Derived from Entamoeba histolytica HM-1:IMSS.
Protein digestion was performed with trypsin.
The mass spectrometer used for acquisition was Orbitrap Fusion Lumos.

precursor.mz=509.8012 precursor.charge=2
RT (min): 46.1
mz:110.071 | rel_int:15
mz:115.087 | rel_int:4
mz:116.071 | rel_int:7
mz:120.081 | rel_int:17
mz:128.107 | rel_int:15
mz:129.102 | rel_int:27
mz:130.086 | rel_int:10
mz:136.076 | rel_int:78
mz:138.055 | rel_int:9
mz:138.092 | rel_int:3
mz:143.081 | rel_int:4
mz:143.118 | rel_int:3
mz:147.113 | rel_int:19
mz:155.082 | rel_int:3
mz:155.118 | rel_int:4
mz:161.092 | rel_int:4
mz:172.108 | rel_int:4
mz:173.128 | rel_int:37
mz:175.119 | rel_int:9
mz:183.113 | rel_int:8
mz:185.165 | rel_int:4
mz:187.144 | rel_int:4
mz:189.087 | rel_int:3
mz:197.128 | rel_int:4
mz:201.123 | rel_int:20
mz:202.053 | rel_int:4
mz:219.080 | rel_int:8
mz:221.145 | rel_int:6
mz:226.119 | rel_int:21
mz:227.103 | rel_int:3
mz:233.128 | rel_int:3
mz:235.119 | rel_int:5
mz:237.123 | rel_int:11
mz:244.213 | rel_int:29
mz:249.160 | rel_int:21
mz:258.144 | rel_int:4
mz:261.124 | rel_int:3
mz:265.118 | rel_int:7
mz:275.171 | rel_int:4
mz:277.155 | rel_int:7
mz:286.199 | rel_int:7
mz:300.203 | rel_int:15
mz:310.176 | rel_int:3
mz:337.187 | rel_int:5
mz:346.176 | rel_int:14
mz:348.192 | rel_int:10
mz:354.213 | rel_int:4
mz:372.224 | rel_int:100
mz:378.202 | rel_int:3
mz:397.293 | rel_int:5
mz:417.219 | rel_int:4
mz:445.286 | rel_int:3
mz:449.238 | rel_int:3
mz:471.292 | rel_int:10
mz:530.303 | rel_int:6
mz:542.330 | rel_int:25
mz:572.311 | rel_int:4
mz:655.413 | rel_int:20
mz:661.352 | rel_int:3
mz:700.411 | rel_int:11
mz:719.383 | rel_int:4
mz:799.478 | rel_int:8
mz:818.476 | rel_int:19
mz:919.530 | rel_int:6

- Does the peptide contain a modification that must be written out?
  None to report.

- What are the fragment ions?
  147.113 is y(1) +K; 275.171 is y(2) +Q; 372.224 is y(3) +P; 471.292 is y(4) +V; 542.330 is y(5) +A; 655.413 is y(6) +I; 818.476 is y(7) +Y; 919.530 is y(8) +T; 201.123 is b(2) +VT; 129.102 is y(1)-H2O; 130.086 is y(1)-NH3; 258.144 is y(2)-NH3; 354.213 is y(3)-H2O; 183.113 is b(2)-H2O; 346.176 is b(3)-H2O; 173.128 is a(2); 197.128 is internal VP; 226.119 is internal PQ; 237.123 is internal TY-CO; 249.160 is internal YI-CO; 265.118 is internal TY; 277.155 is internal YI; 348.192 is internal YIA; 378.202 is internal TYI; 449.238 is internal TYIA; 136.076 is Imm-Y

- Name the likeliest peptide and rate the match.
  VTYIAVPQK [99%]

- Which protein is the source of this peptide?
  Arginase (ARG, C4LSS0), residues 6 to 14.

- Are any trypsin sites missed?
  Zero missed sites.

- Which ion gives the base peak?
  That peak, m/z 372.224, is y(3): the last 3 residues (PQK), charge 1+.